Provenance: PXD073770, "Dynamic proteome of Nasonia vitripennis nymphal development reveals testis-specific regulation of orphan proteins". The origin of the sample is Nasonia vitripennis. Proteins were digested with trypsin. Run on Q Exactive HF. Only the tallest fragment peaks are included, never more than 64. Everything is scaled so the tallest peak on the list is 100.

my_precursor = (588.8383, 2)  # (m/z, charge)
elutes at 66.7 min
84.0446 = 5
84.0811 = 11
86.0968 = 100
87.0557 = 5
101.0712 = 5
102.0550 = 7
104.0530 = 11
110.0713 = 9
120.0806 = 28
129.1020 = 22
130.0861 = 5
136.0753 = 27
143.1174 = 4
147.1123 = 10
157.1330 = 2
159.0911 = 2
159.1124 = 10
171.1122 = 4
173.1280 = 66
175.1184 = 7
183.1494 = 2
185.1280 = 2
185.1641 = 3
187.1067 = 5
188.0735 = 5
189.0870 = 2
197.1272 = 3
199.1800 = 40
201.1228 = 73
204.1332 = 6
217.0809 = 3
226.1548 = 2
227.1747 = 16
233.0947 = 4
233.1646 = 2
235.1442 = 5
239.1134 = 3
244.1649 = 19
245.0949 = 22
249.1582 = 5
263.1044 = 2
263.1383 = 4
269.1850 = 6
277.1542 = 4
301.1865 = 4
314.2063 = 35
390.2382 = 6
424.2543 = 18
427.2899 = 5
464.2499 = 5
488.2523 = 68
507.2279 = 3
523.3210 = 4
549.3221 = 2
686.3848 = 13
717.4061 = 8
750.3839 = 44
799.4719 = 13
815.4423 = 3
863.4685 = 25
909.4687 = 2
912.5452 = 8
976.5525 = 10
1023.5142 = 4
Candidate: SIIIYVPM[Oxidation]PK
Probability: 99%
Calculated monoisotopic mass: 1175.6624 Da
Intensity explained: 81%
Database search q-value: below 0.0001
Source protein: 40S ribosomal protein S7 (100114772, A0A7M7QMA7)
Location: 59-68
Observed mass: 1175.662 Da
Annotation:
immonium K-17 84.0811
immonium L/I 86.0968
immonium M 104.0530
y1-18 129.1020
y1-17 130.0861
immonium Y 136.0753
y1 147.1123
a2 173.1280
internal VP 197.1272
internal II-28 199.1800
b2 201.1228
y2-18 226.1548
internal II 227.1747
internal YV-28 235.1442
y2 244.1649
internal PM[Oxidation] 245.0949
internal IY-28 249.1582
internal YV 263.1383
internal IY 277.1542
b3 314.2063
internal IIY 390.2382
y4-64 424.2543
b4 427.2899
y4 488.2523
internal YVPM[Oxidation] 507.2279
y5-64 523.3210
y6-64 686.3848
y6 750.3839
y7-64 799.4719
y7 863.4685
y8 976.5525